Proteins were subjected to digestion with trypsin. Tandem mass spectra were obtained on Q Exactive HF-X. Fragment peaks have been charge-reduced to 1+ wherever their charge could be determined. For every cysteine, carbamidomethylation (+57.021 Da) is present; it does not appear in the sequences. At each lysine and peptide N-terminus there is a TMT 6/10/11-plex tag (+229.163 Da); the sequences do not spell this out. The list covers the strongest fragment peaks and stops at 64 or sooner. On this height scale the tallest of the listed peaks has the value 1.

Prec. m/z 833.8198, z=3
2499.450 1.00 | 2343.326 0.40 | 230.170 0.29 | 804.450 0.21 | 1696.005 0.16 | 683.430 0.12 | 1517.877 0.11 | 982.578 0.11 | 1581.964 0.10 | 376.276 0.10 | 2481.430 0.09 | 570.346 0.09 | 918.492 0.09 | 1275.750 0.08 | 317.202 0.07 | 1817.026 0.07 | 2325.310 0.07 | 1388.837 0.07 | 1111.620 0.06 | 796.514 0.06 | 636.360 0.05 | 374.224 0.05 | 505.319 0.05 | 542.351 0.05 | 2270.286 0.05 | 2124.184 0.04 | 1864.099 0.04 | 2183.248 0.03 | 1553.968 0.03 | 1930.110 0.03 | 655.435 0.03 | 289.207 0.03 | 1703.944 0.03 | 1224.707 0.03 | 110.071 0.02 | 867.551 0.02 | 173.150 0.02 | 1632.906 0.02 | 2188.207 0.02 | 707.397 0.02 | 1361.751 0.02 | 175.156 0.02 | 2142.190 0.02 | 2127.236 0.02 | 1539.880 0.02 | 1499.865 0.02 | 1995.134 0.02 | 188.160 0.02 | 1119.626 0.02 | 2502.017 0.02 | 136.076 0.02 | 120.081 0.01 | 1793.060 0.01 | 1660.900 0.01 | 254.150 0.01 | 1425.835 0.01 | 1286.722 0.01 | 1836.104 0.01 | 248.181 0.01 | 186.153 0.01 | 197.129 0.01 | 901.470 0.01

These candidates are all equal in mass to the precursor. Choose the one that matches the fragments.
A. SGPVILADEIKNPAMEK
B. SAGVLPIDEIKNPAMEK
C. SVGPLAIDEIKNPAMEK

A
Matched b and y fragment ions: 29 for A, 22 for B and 26 for C.

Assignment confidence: 99%
Identified fragments:
197.13  internal-PV
230.17  whole tag
254.15  internal-GPV
289.21  a1
317.20  b1
374.22  b2
376.28  y1
505.32  y2
542.35  a4
570.35  b4
636.36  y3
655.44  a5
683.43  b5
707.40  y4
796.51  b6
804.45  y5
867.55  b7
901.47  y6-NH3
918.49  y6
982.58  b8
1111.62  b9
1224.71  b10
1275.75  y7
1388.84  y8
1499.87  y9-H2O
1517.88  y9
1553.97  a11
1581.96  b11
1632.91  y10
1696.01  b12
1703.94  y11
1793.06  b13
1817.03  y12
1836.10  a14
1864.10  b14
1930.11  y13
1995.13  b15
2124.18  b16
2183.25  y16
2499.45  precursor